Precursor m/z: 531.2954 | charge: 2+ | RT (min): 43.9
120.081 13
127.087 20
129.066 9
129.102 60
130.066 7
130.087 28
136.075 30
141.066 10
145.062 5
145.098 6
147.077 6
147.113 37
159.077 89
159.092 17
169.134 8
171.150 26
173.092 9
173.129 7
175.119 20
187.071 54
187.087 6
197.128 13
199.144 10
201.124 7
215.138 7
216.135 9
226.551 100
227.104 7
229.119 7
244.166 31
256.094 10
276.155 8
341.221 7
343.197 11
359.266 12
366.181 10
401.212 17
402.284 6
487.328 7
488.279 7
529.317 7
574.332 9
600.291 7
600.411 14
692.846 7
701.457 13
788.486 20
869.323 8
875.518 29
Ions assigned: 147.113 -> y1 | 359.266 -> y3 | 487.328 -> y4 | 600.411 -> y5 | 701.457 -> y6 | 788.486 -> y7 | 875.518 -> y8 | 187.071 -> b2 | 129.102 -> y1-H2O | 130.087 -> y1-NH3 | 256.094 -> b3-H2O | 159.077 -> a2 | 341.221 -> internal LQV | 343.197 -> internal TLQ
Top candidate: DASSTLQVIK
Confidence: 0.99
PTMs: none; Calculated mass: 1060.5764 Da; Share of listed intensity explained: 45%; Bonds covered: 7 of 9; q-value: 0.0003; Source protein: Mitochondrial carrier (FOMPIDRAFT_1133094, S8DV41); Precursor neutral mass: 1060.576 Da

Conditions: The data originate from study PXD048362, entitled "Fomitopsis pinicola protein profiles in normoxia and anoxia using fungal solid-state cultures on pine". Sample from Fomitopsis pinicola. Enzymatic digestion was performed using trypsin. Spectra from Orbitrap Exploris 480.